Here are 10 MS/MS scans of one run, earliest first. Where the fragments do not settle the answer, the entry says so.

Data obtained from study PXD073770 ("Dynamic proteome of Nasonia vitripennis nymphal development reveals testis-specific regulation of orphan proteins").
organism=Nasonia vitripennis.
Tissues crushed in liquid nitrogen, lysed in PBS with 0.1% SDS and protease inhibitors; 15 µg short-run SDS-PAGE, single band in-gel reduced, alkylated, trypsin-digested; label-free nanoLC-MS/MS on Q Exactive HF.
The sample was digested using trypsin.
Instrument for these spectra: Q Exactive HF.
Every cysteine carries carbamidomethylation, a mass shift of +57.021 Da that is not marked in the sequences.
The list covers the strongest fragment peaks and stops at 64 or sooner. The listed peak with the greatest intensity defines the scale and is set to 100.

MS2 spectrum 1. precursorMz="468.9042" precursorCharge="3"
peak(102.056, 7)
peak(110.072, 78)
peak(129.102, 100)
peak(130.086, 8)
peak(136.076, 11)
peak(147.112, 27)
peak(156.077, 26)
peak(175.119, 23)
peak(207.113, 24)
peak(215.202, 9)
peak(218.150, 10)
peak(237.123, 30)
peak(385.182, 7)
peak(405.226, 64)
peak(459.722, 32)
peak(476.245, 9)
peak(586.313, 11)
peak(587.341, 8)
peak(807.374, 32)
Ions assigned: nothing assigned
Likeliest peptide: not identified

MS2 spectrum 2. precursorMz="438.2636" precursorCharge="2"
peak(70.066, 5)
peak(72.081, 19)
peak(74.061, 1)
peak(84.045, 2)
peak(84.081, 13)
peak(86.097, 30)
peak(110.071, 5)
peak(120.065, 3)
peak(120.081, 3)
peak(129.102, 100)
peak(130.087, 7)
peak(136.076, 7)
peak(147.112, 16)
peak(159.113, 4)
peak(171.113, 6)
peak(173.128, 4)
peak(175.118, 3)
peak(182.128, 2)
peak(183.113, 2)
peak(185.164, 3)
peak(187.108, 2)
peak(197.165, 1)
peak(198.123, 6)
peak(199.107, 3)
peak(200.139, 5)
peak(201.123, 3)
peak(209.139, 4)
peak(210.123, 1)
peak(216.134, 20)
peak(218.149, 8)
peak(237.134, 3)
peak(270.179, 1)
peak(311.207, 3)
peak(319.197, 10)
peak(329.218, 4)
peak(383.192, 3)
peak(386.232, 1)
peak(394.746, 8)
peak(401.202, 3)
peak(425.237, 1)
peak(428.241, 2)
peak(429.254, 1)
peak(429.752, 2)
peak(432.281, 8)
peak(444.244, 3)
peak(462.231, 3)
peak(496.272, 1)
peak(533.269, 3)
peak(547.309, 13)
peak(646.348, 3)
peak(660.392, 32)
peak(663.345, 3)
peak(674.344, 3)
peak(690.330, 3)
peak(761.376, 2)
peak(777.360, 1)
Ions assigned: immonium T (74.061); immonium K-NH3 (84.081); immonium L/I (86.097); y1-H2O (129.102); y1-NH3 (130.087); y1 (147.112); b2-H2O (198.123); b2-NH3 (199.107); y2-H2O (200.139); y2-NH3 (201.123); b2 (216.134); y2 (218.149); b3-H2O (311.207); y3 (319.197); b3 (329.218); y7-NH3 2+ (386.232); y7 2+ (394.746); internal DITA (401.202); precursor-H2O 2+ (429.254); precursor-NH3 2+ (429.752); y4 (432.281); b4 (444.244); y5 (547.309); y6 (660.392)
Likeliest peptide: SKLDITAK
Match probability: 0.90
PTMs: none
Calculated mass: 874.5124 Da
Precursor mass error: +0.3 ppm
Intensity explained: 73%
Stretches of unproven order: none

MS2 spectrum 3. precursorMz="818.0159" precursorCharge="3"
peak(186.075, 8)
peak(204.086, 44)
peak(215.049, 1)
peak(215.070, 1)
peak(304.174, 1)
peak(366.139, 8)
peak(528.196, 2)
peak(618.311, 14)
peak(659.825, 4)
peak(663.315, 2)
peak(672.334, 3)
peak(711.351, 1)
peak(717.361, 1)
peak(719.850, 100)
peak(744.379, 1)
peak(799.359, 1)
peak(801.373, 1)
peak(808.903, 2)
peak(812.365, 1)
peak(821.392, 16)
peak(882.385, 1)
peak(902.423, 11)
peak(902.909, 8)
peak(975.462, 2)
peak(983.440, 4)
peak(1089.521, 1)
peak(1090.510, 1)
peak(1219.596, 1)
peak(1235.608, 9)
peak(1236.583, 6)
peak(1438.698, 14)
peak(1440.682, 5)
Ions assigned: nothing assigned
Likeliest peptide: no reliable match

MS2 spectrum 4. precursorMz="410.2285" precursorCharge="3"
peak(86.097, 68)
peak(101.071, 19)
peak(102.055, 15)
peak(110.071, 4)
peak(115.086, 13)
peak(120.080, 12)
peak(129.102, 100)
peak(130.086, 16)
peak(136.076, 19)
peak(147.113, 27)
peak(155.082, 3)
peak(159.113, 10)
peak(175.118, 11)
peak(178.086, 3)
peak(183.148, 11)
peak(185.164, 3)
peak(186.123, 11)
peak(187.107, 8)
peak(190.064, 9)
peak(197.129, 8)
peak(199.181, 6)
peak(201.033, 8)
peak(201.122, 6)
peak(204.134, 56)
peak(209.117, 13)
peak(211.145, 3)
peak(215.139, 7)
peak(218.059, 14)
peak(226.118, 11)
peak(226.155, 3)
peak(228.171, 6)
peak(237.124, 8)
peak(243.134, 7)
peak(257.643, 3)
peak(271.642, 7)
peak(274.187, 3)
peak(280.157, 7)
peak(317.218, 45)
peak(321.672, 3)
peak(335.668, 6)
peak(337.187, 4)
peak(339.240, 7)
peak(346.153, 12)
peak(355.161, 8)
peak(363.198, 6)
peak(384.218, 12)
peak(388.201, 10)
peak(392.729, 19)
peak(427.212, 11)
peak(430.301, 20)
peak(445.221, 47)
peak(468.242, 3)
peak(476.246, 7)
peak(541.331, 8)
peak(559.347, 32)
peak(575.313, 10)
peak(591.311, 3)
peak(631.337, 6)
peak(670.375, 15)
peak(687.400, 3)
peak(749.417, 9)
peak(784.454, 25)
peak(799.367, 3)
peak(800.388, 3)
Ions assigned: nothing assigned
Likeliest peptide: unassigned

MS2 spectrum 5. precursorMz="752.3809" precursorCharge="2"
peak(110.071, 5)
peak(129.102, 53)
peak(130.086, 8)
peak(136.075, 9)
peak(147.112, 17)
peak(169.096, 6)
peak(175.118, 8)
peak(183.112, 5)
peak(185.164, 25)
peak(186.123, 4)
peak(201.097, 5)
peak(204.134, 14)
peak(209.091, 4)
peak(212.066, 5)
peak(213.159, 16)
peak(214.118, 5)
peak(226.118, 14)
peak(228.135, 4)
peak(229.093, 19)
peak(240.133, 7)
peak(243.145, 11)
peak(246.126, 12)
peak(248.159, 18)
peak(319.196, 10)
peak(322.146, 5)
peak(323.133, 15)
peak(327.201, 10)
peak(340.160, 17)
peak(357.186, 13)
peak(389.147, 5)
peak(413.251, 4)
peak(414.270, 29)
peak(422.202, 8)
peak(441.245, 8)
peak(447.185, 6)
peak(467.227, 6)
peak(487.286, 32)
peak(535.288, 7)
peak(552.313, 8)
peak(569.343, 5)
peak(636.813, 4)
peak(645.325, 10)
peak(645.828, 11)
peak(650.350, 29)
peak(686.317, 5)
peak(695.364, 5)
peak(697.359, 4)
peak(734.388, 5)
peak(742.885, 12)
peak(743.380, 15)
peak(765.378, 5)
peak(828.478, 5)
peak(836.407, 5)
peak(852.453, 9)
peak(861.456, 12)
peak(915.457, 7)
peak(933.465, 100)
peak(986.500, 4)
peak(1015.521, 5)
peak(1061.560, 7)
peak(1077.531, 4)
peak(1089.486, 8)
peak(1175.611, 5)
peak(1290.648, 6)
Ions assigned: nothing assigned
Likeliest peptide: unidentified

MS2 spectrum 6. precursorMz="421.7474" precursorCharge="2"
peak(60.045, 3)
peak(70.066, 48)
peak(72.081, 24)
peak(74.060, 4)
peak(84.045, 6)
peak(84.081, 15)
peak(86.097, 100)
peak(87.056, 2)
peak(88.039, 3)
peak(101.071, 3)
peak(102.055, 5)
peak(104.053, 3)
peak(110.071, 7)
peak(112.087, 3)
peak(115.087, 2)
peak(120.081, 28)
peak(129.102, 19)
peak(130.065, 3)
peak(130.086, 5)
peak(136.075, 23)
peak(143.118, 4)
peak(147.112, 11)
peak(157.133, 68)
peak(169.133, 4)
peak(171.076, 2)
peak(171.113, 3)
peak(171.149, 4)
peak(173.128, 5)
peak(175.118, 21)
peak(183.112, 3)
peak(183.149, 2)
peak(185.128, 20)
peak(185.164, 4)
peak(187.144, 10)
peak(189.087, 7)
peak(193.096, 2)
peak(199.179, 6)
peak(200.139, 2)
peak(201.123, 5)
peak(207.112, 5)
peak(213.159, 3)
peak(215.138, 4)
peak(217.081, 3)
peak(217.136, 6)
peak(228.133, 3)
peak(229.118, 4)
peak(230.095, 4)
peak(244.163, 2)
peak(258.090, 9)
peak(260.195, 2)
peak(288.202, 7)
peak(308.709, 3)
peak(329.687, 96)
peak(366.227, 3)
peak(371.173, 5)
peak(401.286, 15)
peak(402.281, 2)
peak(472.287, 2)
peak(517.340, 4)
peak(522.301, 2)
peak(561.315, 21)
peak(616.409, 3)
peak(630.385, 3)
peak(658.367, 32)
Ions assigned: immonium P (70.066); immonium L/I (86.097); immonium R-NH3 (112.087); a2 (157.133); y1 (175.118); b2 (185.128); internal PC-CO (230.095); internal PC (258.090); y2 (288.202); y5 2+ (329.687); internal LPC (371.173); y3 (401.286); y4 (561.315); y5 (658.367)
Likeliest peptide: ALPCLIR
Match probability: 0.70

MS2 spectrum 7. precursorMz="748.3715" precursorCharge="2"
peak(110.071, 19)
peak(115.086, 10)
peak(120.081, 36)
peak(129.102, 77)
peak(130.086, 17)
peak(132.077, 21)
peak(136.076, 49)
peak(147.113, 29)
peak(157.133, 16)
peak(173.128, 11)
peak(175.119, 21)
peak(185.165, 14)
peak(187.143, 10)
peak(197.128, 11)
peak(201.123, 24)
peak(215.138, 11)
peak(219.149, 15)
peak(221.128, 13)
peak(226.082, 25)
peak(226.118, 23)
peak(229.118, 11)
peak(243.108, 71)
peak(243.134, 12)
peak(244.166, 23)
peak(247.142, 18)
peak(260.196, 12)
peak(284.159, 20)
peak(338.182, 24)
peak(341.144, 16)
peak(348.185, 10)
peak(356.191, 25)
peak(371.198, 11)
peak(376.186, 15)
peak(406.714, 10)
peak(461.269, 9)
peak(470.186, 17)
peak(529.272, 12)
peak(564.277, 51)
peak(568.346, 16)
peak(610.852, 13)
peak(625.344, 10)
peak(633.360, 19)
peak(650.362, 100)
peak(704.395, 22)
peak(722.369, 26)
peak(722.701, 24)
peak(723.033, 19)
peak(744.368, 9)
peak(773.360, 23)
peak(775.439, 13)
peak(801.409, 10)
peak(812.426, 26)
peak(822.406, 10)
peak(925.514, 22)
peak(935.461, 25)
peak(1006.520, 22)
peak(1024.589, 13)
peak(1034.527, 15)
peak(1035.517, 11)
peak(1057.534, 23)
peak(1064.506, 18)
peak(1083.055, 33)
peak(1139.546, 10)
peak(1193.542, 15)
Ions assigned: nothing assigned
Likeliest peptide: unassigned
Part of the spectrum fits: STLEECAATALNSK (2+), giving y1 (147.113); y3 (348.185); y4 (461.269); y6 (633.360); y7 (704.395); y9 (935.461); y10 (1064.506); y11 (1193.542)

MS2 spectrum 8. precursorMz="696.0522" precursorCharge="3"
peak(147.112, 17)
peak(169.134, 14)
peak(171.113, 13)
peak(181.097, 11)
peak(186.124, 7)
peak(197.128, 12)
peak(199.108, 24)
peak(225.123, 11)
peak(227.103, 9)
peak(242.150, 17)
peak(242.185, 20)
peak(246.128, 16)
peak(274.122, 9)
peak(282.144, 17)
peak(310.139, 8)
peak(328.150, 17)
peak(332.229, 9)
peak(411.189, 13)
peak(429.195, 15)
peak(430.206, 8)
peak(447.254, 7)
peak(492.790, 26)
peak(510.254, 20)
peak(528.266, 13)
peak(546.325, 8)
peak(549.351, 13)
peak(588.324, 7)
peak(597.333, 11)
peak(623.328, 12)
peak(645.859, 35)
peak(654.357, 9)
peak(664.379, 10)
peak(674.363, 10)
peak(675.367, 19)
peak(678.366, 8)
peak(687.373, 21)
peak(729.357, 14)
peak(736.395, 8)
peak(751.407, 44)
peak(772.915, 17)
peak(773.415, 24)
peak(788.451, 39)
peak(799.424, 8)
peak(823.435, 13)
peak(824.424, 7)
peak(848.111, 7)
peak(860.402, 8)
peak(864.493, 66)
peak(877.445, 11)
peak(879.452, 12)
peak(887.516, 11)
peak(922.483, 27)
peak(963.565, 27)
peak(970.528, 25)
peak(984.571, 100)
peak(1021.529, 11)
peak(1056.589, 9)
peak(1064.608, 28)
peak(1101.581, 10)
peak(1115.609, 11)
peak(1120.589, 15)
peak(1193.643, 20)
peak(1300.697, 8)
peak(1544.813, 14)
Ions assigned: nothing assigned
Likeliest peptide: no confident match
Part of the spectrum fits: IKPTTPFGQMPVLEVDGKK (3+), giving y1 (147.112); b2 (242.185); y3 (332.229); y4 (447.254); y5 (546.325); y6 (675.367); y7 (788.451); y8 (887.516); y9 (984.571); b10 (1101.581); y10 (1115.609); y12 (1300.697); y14 (1544.813)

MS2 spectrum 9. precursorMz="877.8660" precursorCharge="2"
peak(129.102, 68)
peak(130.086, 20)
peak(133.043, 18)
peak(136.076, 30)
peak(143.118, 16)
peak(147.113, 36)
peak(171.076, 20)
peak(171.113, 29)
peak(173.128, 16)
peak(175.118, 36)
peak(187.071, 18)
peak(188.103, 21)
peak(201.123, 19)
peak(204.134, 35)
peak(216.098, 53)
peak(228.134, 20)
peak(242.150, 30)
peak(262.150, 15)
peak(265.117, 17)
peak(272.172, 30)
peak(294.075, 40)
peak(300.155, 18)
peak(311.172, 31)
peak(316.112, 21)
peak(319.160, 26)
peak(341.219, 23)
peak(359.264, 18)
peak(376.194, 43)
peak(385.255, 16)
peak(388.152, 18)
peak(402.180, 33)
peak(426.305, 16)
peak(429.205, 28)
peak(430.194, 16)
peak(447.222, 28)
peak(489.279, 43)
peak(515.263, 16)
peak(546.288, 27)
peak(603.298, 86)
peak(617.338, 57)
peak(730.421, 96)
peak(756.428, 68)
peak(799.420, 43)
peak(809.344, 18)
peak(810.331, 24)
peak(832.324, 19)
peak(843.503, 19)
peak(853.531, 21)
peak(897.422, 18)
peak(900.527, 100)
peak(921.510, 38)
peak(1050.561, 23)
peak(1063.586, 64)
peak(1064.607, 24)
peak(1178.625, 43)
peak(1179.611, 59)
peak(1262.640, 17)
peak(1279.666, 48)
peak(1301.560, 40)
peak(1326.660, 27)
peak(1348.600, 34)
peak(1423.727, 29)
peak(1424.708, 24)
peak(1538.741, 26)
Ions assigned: nothing assigned
Likeliest peptide: no peptide assigned
Part of the spectrum fits: NTDGSTDYGILQINSR (2+), giving y1 (175.118); b2 (216.098); y2 (262.150); y3 (376.194); y4 (489.279); y5 (617.338); y6 (730.421); y7 (843.503); y8 (900.527); y9 (1063.586); y11 (1279.666); y13 (1423.727); y14 (1538.741)

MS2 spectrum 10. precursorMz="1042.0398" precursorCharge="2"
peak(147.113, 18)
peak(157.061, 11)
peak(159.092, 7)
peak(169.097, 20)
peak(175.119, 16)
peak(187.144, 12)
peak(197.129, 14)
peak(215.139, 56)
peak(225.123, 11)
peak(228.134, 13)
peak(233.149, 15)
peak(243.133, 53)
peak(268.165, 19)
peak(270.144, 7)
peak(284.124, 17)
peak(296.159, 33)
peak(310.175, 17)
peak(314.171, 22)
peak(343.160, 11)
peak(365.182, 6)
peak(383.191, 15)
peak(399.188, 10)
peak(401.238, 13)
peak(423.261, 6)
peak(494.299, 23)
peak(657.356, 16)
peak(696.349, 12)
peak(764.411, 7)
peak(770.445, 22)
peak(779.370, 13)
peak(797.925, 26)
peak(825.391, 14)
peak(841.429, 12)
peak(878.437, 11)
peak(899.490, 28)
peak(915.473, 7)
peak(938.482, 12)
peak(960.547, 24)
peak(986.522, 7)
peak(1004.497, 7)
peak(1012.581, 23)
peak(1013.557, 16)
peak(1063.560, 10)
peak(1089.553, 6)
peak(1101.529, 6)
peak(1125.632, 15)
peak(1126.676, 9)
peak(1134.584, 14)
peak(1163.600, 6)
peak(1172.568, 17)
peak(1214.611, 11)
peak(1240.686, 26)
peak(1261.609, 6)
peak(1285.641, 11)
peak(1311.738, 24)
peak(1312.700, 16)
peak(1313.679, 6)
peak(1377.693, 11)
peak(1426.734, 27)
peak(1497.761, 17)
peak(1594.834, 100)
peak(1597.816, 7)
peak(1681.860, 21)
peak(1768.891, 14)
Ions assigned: nothing assigned
Likeliest peptide: no reliable match